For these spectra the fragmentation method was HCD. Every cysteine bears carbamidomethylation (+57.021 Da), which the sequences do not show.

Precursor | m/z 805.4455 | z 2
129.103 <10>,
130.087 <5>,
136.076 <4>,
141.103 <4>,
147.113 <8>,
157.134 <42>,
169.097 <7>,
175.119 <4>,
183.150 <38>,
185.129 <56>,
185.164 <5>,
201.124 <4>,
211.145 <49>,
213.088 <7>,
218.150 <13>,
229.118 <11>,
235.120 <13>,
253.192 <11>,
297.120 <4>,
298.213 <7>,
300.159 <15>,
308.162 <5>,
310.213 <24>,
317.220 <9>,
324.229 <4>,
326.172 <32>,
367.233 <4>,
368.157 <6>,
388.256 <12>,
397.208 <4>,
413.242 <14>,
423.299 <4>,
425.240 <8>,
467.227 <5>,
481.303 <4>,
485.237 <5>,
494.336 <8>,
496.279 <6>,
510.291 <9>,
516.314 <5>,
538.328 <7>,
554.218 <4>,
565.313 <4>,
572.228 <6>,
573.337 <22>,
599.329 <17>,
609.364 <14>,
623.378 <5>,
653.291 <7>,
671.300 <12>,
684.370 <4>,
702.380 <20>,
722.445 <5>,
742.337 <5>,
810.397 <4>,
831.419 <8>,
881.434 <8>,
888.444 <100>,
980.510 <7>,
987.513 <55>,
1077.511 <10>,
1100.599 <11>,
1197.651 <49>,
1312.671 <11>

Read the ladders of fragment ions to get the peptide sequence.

The neutral mass is 1608.876 Da for the 2+ precursor at m/z 805.4455.

y ladder from the C-terminus, baseline water + proton = 19.018:
y1 147.113: +128.095 = K
y2 218.150: +71.037 = A
y3 317.220: +99.070 = V
y4 388.256: +71.036 = A
y 516.314: +128.058 = a mass that would fit Q, or A + G
y 573.337: +57.023 = G
y 702.380: +129.043 = E
y 831.419: +129.039 = E
y 888.444: +57.025 = G
y 987.513: +99.069 = V
y 1100.599: +113.086 = L/I
y 1197.651: +97.052 = P
y 1312.671: +115.020 = D
Spacing between the final y ion and MH+: 297.21 = a gap, left open

For the b series, read from the N-terminus and start from a proton (1.007):
b2 185.129: +184.122 = a mass that would fit A + L/I
b3 298.213: +113.084 = L/I
b4 413.242: +115.029 = D
b5 510.291: +97.049 = P
b6 623.378: +113.087 = L/I
b7 722.445: +99.067 = V

Putting the steps together: {184.122}LDPLVGEEG{128.058}AVAK. This is not a full sequence. L stands for leucine or isoleucine, which have the same mass.

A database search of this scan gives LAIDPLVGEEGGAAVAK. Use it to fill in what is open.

- LA: calculated 184.121, observed 184.122
- GA: calculated 128.059, observed 128.058
The peptide's calculated mass is 1608.872 Da.

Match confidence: 0.99
Fragment annotation: 129.103 is y1-H2O | 130.087 is y1-NH3 | 147.113 is y1 | 157.134 is a2 | 183.150 is internal PL-CO | 185.129 is b2 | 201.124 is y2-NH3 | 211.145 is internal PL | 213.088 is internal DP | 218.150 is y2 | 229.118 is internal ID | 298.213 is b3 | 300.159 is internal AID | 310.213 is internal PLV | 317.220 is y3 | 326.172 is internal IDP | 367.233 is internal PLVG | 388.256 is y4 | 397.208 is internal AIDP | 413.242 is b4 | 425.240 is internal DPLV | 496.279 is internal PLVGE | 510.291 is b5 | 516.314 is y6 | 573.337 is y7 | 599.329 is y13 2+ | 623.378 is b6 | 684.370 is y8-H2O | 702.380 is y8 | 722.445 is b7 | 831.419 is y9 | 888.444 is y10 | 987.513 is y11 | 1100.599 is y12 | 1197.651 is y13 | 1312.671 is y14